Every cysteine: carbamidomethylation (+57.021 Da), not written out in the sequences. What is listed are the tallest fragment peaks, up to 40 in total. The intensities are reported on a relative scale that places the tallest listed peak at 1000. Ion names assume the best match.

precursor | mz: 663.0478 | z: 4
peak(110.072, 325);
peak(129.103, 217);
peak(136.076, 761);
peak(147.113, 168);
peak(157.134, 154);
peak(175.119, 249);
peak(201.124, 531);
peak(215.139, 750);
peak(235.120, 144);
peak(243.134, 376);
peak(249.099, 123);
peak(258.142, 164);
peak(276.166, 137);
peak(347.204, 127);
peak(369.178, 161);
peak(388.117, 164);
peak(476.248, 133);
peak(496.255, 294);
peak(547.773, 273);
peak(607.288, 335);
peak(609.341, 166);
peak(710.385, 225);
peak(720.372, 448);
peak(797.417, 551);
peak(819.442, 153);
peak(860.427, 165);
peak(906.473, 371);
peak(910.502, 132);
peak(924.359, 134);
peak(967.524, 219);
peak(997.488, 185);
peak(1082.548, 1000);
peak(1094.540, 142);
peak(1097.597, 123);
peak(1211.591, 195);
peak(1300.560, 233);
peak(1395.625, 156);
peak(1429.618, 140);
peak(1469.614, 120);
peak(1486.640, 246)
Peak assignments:
ion	m/z
y1 +K	147.113
y7	860.427
y8 +H	997.488
y9 +P	1094.540
y9^2	547.773
y12 +ADD	1395.625
y1-H2O	129.103
b3-NH3	388.117
b7-H2O	924.359
imm. H	110.072
imm. Y	136.076
First choice: QEM[Oxidation]ICYTQAIADDPHNFDSHLK
Posterior probability: 0.60
Observed mass: 2648.162 Da

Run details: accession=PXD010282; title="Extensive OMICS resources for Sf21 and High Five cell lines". Organisms in this study: Spodoptera frugiperda and Trichoplusia ni. Conditions of this sample: strain: Sf21; material: cells; extract: tryptic peptides, high pH reversed-phase prefractionated; method: MaxQuant Andromeda peak list, HCD FTMS. Protease: trypsin. Note that fragments of known charge are reported as if singly charged.